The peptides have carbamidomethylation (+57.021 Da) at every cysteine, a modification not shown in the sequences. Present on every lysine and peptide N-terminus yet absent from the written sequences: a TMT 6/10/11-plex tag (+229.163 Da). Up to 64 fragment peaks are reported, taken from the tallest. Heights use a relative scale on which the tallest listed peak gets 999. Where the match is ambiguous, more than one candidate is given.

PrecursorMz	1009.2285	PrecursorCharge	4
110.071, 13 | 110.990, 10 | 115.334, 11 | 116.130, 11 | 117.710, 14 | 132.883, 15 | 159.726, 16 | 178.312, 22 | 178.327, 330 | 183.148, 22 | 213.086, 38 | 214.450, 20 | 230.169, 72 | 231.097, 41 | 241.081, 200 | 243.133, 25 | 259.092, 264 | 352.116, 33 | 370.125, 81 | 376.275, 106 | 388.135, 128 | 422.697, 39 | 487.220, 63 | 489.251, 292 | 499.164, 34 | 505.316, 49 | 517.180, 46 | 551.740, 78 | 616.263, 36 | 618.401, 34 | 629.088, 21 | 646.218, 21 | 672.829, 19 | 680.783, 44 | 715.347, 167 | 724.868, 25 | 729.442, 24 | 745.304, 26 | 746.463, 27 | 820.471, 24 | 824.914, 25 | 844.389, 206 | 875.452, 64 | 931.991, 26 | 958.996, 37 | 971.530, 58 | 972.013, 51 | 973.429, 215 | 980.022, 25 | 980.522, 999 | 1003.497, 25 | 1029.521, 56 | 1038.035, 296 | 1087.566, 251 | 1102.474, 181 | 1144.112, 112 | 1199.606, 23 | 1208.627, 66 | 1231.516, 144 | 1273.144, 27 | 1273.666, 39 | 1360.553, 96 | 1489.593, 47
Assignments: 376.275: y_1 +K; 505.316: y_2 +E; 618.401: y_3 +L; 746.463: y_4 +Q; 724.868: y_9 2+; 875.452: y_12 2+ +TTV; 931.991: y_13 2+ +L; 980.522: y_14 2+ +P; 1038.035: y_15 2+ +D; 1087.566: y_16 2+ +V; 1144.112: y_17 2+ +L; 1208.627: y_18 2+ +E; 1273.144: y_19 2+ +E; 489.251: b_3 +SGD; 715.347: b_5 +PE; 844.389: b_6 +E; 973.429: b_7 +E; 1102.474: b_8 +E; 1231.516: b_9 +E; 1360.553: b_10 +E; 1489.593: b_11 +E; 729.442: y_4-NH3; 972.013: y_14-NH3 2+; 1029.521: y_15-NH3 2+; 213.086: internal-DP; 231.097: internal-EE-CO; 241.081: internal-EE-H2O; 243.133: internal-EL; 259.092: internal-EE; 370.125: internal-EEE-H2O; 388.135: internal-EEE; 517.180: internal-EEEE; 230.169: tag ion
Suggested sequence: SGDPEEEEEEEEELVDPLTTVREQCEQLEK
Reliability: 0.99
Mods: only the fixed ones
Molecular formula: C162[13C]8H271N39[15N]2O69S
Monoisotopic mass: 4032.8887 Da
Intensity explained: 79%

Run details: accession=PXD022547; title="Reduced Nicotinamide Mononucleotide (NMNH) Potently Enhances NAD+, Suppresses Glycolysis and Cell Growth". Sample source (organism): Homo sapiens. Sample conditions: material: cultured cells. The protease used was trypsin. Measured on Orbitrap Fusion Lumos (HCD).